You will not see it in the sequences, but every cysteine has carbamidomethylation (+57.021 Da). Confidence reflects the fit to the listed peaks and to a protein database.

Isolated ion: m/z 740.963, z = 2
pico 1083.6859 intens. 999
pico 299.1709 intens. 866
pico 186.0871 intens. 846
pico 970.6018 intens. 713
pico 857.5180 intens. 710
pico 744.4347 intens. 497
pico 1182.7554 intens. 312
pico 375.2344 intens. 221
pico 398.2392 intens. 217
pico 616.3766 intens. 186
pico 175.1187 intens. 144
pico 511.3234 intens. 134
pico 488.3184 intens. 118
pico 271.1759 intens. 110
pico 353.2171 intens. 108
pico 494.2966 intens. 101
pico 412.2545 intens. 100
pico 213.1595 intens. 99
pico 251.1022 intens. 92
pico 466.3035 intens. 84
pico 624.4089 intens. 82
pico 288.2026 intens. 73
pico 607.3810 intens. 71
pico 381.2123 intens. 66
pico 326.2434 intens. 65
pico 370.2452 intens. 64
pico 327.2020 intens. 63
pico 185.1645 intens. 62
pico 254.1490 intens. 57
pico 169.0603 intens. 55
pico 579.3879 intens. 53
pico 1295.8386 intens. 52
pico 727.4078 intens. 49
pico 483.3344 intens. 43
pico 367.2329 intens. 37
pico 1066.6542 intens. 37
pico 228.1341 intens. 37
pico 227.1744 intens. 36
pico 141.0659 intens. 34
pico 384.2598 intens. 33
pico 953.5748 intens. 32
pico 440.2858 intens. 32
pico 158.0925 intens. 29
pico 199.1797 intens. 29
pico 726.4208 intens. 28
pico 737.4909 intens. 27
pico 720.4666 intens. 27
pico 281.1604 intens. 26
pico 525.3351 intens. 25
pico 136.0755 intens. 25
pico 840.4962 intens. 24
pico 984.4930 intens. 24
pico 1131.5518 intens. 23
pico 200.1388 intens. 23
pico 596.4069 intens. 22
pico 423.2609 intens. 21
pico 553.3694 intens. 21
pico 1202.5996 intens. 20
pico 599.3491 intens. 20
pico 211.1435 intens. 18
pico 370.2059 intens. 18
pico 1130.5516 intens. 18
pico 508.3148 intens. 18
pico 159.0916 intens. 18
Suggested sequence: ANLVLLLQQLSLR, probability 0.99
Elemental formula: C67H121N19O18; Share of listed intensity explained: 89%; Backbone bonds with an ion: 11 of 12; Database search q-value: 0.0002; From protein: AAEL003110-PA (AaeL_AAEL003110, Q17GD7); Location: 614-626; Taxon: Aedes aegypti; Observed mass: 1479.911 Da
Fragment ions: y9 1083.6859, b3 299.1709, b2 186.0871, y8 970.6018, y7 857.5180, y6 744.4347, y10 1182.7554, y3 375.2344, b4 398.2392, y5 616.3766, y1 175.1187, b5 511.3234, y4 488.3184, a3 271.1759, b5-NH3 494.2966, internal LV 213.1595, b6 624.4089, y2 288.2026, b6-NH3 607.3810, b4-NH3 381.2123, internal LVL 326.2434, a4 370.2452, internal NLV 327.2020, internal LV-CO 185.1645, b2-NH3 169.0603, y11 1295.8386, y6-NH3 727.4078, y9-NH3 1066.6542, internal NL 228.1341, internal LL 227.1744, y8-NH3 953.5748, internal NLVL 440.2858, a2 158.0925, internal LL-CO 199.1797, y6-H2O 726.4208, b7 737.4909, b7-NH3 720.4666, b3-H2O 281.1604, y7-NH3 840.4962, internal NL-CO 200.1388, y5-NH3 599.3491, internal LQQ 370.2059

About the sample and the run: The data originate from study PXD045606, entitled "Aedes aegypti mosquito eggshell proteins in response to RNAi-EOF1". Material from Aedes aegypti aegypti was analysed. Recorded for this sample: material: eggshell from mature ovarian follicles; extract: 6 M guanidine hydrochloride extraction, gel band; time: 4 days after blood meal. The proteins had been digested by trypsin. Instrument for these spectra: Q Exactive Plus.